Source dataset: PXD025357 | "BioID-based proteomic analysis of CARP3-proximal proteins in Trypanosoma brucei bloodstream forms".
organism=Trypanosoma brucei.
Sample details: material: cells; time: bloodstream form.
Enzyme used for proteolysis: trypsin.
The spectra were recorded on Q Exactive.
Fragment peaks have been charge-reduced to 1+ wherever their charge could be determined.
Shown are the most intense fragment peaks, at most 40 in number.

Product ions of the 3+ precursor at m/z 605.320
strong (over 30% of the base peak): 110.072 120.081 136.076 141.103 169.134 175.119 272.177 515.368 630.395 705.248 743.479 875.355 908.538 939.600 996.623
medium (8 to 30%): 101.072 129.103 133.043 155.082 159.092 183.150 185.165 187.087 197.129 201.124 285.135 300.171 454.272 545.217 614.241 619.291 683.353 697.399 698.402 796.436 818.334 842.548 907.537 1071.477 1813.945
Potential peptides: {"HFEMC(+57.02)LGPVIDVLKR": 0.99}
Bonds covered: 10 of 14
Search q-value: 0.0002
From protein: Protein kinase A regulatory subunit (Tb11.02.2210, Q385V6)
Position in protein: 461-475
Protein's organism: Trypanosoma brucei
Neutral mass: 1812.938 Da
Annotation:
* 110.072 = imm H
* 120.081 = imm F
* 133.043 = imm C(cam)
* 155.082 = GP internal
* 169.134 = PV-CO internal
* 175.119 = y1+
* 197.129 = PV internal
* 285.135 = b2+
* 515.368 = y4+
* 545.217 = b4+
* 630.395 = y5+
* 705.248 = b5+
* 743.479 = y6+
* 818.334 = b6+
* 842.548 = y7+
* 875.355 = b7+
* 939.600 = y8+
* 996.623 = y9+
* 1071.477 = b9+
* 1813.945 = prec+